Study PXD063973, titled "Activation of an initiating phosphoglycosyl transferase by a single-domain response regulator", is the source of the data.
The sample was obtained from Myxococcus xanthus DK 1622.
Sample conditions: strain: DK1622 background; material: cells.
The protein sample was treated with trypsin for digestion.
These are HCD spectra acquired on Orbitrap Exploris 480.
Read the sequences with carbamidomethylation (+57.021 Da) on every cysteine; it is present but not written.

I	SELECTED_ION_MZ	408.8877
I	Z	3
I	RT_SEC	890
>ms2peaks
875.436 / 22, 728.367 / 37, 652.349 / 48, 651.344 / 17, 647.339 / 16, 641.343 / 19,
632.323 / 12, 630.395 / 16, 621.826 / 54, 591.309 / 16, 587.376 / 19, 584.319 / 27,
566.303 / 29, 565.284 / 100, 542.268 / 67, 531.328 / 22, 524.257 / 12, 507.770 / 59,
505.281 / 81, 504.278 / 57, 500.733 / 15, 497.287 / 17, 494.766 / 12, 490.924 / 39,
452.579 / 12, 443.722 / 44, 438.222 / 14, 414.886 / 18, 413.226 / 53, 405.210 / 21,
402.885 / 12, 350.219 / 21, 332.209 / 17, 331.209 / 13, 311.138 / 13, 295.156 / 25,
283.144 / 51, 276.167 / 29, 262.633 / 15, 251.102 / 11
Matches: {"HVLFSVEHTR": 0.99}
PTMs: none
Monoisotopic mass: 1223.6411 Da
Mass error: +0.1 ppm
Explained intensity: 32%
Backbone bonds with an ion: 7 of 9
From protein: Serine/threonine kinase family protein (MXAN_4371, Q1D479)
Residues: 23-32
Species: Myxococcus xanthus
Residues the ladder does not order: H1-V2, T9-R10
Marked peaks: 542.268 is y4 | 413.226 is y3 | 728.367 is y6 | 276.167 is y2 | 584.319 is b5 | 875.436 is y7 | 350.219 is b3 | 641.343 is y5 | 332.209 is b3-H2O | 497.287 is b4 | 262.633 is y4-H2O^2 | 438.222 is y7^2 | 524.257 is y4-H2O | 402.885 is prec-H2O^3 | 494.766 is y8^2